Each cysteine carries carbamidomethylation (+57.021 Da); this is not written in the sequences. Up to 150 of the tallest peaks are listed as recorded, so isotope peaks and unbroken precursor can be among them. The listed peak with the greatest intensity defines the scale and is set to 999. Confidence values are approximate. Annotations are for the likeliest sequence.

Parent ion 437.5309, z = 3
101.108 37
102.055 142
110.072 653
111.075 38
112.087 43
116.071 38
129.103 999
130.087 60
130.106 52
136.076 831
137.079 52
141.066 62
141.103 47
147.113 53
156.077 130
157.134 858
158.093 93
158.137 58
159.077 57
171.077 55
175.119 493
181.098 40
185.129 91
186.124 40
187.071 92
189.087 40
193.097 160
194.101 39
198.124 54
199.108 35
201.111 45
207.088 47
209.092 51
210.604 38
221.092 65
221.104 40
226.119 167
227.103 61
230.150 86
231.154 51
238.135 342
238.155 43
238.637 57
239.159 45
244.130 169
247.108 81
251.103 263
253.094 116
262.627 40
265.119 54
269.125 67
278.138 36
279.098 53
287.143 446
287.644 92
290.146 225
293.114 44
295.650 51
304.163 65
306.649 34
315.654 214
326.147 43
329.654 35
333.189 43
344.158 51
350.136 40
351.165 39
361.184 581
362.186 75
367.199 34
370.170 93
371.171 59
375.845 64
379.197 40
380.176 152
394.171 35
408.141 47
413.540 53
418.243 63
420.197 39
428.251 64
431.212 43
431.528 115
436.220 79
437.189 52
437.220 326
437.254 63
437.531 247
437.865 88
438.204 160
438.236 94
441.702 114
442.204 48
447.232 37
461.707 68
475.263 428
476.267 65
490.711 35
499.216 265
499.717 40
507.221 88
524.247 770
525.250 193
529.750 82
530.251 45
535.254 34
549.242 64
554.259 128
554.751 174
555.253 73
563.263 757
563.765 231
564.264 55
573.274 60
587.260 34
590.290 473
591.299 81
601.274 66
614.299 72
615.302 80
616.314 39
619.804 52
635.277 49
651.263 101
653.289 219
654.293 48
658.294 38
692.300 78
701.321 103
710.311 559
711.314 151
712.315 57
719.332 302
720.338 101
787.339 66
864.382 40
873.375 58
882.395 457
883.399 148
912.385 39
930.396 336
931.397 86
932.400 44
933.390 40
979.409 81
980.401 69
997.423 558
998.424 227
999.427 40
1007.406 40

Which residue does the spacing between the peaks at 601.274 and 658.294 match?
Gap: 57.020 | Match: glycine (G) | Residue mass: 57.021

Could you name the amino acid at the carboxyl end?
Arginine (R)

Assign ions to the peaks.
K immonium at 101.11, E immonium at 102.06, H immonium at 110.07, H immonium iso1 at 111.08, R-NH3 immonium at 112.09, Y immonium at 136.08, Y immonium iso1 at 137.08, y1-NH3 at 158.09, y1 at 175.12, y3^2 at 181.10, b4-H2O^2 at 210.60, b2 at 253.09, y4^2 at 262.63, y2 at 304.16, b6^2 at 329.65, y3-NH3 at 344.16, int. YGE at 350.14, y3 at 361.18, y3 iso1 at 362.19, b7^2 at 394.17, b4-H2O at 420.20, prec-H2O^3 at 431.53, prec^3 at 437.53, prec^3 iso1 at 437.87, y4-NH3 at 507.22, y4 at 524.25, y4 iso1 at 525.25, y9^2 at 529.75, y9^2 iso1 at 530.25, a5 at 573.27, y10^2 at 587.26, b5 at 601.27, y5-H2O at 635.28, y5 at 653.29, y5 iso1 at 654.29, b6 at 658.29, y6-H2O at 692.30, y6 at 710.31, y6 iso1 at 711.31, y6 iso2 at 712.32, b7 at 787.34, y7 at 873.38, y8-H2O at 912.39, y8 at 930.40, y8 iso1 at 931.40, y8 iso2 at 932.40, y8 iso3 at 933.39

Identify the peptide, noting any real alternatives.
HN[Deamidated]KGYGEYGER
How sure: secure, 99%

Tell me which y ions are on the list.
y1, y2, y3, y4, y5, y6, y7, y8, y9 and y10.

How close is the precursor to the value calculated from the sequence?
Using the theoretical m/z of 437.5302, one obtains an error of +1.6 ppm.